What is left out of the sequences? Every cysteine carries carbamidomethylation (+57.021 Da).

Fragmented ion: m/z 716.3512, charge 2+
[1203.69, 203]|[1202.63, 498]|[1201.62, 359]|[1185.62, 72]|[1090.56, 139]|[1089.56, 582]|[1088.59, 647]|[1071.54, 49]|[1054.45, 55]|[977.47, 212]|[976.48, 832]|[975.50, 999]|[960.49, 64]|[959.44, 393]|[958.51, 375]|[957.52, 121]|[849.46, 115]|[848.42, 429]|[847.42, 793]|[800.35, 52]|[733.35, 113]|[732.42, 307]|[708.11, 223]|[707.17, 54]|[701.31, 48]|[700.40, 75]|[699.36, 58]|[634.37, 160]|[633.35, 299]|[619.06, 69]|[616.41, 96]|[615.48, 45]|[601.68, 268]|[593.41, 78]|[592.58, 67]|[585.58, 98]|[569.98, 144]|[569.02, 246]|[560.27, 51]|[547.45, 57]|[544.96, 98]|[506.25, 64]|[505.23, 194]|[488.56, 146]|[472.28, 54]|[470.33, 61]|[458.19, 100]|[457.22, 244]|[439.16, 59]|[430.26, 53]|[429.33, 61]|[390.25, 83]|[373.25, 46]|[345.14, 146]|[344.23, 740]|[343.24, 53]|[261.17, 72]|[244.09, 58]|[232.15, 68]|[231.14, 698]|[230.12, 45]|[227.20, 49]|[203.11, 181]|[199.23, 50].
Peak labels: 203.11 (a2+); 231.14 (b2+); 244.09 (y2-NH3+); 261.17 (y2+); 344.23 (b3+); 373.25 (y3-NH3+); 390.25 (y3+); 429.33 (a4+); 439.16 (b4-H2O+); 457.22 (b4+); 458.19 (b4+ iso1); 488.56 (y8++); 505.23 (y4+); 506.25 (y4+ iso1); 544.96 (y9++); 601.68 (y10++); 633.35 (y5+); 634.37 (y5+ iso1); 700.40 (b6+); 732.42 (y6+); 733.35 (y6+ iso1); 847.42 (y7+); 848.42 (y7+ iso1); 957.52 (y8-H2O+); 975.50 (y8+); 1071.54 (y9-NH3+); 1088.59 (y9+); 1201.62 (y10+)
Ranking:
* TQ(deam)LLQDVQDENK	highly likely, 90%
Mods: deamidation on Q2
Theoretical neutral mass: 1430.6889 Da
Error: -0.7 ppm
Matched intensity: 58%
Backbone bonds with an ion: 9 of 11
Taxon: Homo sapiens

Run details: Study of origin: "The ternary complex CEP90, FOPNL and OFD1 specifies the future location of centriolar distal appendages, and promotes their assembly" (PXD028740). Taxonomy: Homo sapiens. Sample details: strain: HEK293 Flp-In T-REx; material: centrosome-nucleus complexes; extract: streptavidin pull-down (BioID). The digesting enzyme was trypsin. The peptide ions were fragmented by CID; the mass spectrometer was Orbitrap Fusion. Expect fragment mass errors of up to 0.5 m/z.